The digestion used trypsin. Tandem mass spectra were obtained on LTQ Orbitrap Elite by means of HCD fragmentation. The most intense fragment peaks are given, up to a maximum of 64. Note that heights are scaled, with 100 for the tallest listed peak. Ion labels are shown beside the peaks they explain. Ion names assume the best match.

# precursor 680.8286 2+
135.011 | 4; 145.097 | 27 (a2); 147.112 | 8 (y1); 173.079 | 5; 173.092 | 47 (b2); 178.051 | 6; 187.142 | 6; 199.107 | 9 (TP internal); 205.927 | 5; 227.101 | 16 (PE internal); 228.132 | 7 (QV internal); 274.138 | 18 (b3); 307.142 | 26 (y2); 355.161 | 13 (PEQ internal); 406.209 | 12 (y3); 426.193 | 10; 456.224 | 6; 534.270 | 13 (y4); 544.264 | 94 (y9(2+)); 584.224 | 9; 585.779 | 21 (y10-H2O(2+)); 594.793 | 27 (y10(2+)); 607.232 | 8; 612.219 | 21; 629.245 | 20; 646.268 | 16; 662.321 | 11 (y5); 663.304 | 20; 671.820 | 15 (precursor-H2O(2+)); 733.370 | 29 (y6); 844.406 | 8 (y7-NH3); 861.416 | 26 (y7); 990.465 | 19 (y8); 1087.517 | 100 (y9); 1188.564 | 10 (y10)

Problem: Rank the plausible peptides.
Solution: TATPEQAQQVC[Carbamidomethyl]K (99%)

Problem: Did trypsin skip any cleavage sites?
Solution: No missed sites.